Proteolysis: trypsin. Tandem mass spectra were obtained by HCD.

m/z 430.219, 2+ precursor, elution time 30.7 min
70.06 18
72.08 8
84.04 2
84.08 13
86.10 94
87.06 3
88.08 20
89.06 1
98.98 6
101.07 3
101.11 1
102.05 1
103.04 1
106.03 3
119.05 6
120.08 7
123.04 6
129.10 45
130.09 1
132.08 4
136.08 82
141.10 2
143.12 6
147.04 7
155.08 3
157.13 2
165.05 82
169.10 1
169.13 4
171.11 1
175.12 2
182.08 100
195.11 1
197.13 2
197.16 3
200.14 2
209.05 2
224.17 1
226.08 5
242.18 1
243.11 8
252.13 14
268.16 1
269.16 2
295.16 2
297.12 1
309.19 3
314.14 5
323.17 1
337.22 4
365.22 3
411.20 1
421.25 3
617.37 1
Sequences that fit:
1) NQAPPGLY (probable)
Mods: none; Monoisotopic mass: 858.4236 Da; Bond coverage: 5 of 7; Observed mass: 858.423 Da; Peptide ends: one end was not made by the enzyme
Fragment assignments:
immonium P 70.06
immonium Q-NH3 84.04
immonium L/I 86.10
a1 87.06
immonium Q 101.07
immonium Y 136.08
AP-CO internal 141.10
GL-CO internal 143.12
PG internal 155.08
AP internal 169.10
GL internal 171.11
y1 182.08
PP internal 195.11
b2-NH3 226.08
b2 243.11
PPG internal 252.13
PGL internal 268.16
y2 295.16
b3-NH3 297.12
b3 314.14
APPG internal 323.17
PPGL internal 365.22
b4 411.20